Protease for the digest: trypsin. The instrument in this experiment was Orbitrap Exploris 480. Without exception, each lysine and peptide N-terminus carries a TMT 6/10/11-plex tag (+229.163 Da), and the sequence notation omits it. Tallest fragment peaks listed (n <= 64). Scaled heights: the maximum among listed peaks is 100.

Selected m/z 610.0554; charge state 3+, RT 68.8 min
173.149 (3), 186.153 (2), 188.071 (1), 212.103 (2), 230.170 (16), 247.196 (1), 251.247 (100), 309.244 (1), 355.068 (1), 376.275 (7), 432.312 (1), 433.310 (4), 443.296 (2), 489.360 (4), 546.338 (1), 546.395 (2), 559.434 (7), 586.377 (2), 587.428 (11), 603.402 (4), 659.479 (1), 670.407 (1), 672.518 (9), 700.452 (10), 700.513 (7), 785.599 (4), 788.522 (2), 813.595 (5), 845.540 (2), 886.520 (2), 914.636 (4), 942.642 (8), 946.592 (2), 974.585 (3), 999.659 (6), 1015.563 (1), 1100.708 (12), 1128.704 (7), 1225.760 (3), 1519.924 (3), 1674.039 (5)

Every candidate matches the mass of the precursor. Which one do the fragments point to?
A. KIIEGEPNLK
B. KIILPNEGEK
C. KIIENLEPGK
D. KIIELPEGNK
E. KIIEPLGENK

Candidate A.

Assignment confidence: 0.99
Assignments:
y1	376.275
y2	489.360
y3	603.402
y4	700.452
y6	886.520
y7	1015.563
b1	587.428
b2	700.513
b3	813.595
b4	942.642
b5	999.659
b6	1128.704
b7	1225.760
b8(2+)	670.407
y3-NH3	586.377
a1	559.434
a2	672.518
a3	785.599
a6	1100.708
whole tag	230.170